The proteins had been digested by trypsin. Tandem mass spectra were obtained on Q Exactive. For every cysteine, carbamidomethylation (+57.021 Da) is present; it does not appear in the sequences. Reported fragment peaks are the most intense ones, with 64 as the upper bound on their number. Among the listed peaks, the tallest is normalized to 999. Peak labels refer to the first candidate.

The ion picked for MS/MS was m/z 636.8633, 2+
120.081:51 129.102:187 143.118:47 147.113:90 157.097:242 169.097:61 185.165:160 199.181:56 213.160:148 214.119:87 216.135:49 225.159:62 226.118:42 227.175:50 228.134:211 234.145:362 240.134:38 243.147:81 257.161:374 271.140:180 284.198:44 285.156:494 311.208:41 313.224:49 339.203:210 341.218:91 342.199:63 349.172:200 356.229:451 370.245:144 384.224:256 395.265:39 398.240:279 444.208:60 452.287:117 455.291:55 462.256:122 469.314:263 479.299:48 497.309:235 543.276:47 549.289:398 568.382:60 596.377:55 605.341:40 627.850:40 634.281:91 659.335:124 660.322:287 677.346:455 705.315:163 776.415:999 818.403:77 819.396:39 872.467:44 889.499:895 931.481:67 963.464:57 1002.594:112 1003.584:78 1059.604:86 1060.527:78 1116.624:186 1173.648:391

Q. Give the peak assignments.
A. 147.113 = y1 +K, 234.145 = y2 +S, 349.172 = y3 +D, 462.256 = y4 +L, 549.289 = y5 +S, 677.346 = y6 +Q, 776.415 = y7 +V, 889.499 = y8 +L, 1059.604 = y10 +GL, 1116.624 = y11 +G, 1173.648 = y12 +G, 157.097 = b2 +VG, 214.119 = b3 +G, 271.140 = b4 +G, 384.224 = b5 +L, 497.309 = b6 +L, 596.377 = b7 +V, 216.135 = y2-H2O, 659.335 = y6-H2O, 660.322 = y6-NH3, 872.467 = y8-NH3, 479.299 = b6-H2O, 129.102 = a2, 243.147 = a4, 356.229 = a5, 469.314 = a6, 568.382 = a7, 185.165 = internal-LV-CO, 199.181 = internal-LL-CO, 213.160 = internal-LV, 227.175 = internal-LL, 228.134 = internal-VQ, 284.198 = internal-GLL, 285.156 = internal-GGGL, 341.218 = internal-LVQ, 444.208 = internal-QSLD

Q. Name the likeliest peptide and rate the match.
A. VGGGLLVQSLDSK - almost certain, 99%

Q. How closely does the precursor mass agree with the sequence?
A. theoretical_mz=636.8615; error=+2.8 ppm.